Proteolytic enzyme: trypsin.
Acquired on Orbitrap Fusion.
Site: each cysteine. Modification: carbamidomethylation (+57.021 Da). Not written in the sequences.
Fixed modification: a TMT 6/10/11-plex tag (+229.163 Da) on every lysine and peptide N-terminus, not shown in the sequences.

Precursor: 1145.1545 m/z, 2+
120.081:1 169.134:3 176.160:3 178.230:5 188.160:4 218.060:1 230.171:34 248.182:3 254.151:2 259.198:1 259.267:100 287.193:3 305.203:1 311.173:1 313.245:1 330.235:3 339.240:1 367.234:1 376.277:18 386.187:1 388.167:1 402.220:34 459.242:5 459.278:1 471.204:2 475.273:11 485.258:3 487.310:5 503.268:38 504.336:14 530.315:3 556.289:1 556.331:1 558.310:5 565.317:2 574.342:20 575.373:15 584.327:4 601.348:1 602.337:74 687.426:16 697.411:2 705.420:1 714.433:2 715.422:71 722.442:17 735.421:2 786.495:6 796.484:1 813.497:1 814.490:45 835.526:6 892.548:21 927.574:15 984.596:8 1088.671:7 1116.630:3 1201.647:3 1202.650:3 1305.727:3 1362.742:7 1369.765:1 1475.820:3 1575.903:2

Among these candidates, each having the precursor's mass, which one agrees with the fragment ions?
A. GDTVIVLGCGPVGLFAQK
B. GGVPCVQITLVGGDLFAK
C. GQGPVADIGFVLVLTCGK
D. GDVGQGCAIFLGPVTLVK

Pick A, GDTVIVLGCGPVGLFAQK.

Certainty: very strong
Annotated peaks: imm(F) = 120.081, int. GC = 218.060, whole tag = 230.171, int. GPV = 254.151, a1+ = 259.198, b1+ = 287.193, int. GPVG = 311.173, int. PVGL = 367.234, y1+ = 376.277, int. LGCG = 388.167, b2+ = 402.220, a3+ = 475.273, b3-H2O+ = 485.258, y2-NH3+ = 487.310, b3+ = 503.268, y2+ = 504.336, a4+ = 574.342, y3+ = 575.373, b4-H2O+ = 584.327, b4+ = 602.337, a5+ = 687.426, b5-H2O+ = 697.411, y4-NH3+ = 705.420, b5+ = 715.422, y4+ = 722.442, a6+ = 786.495, b6-H2O+ = 796.484, b6+ = 814.490, y5+ = 835.526, y6+ = 892.548, b7+ = 927.574, b8+ = 984.596, y8+ = 1088.671, b10+ = 1201.647, b10+ 13C = 1202.650, y10+ = 1305.727, y11+ = 1362.742, y12+ = 1475.820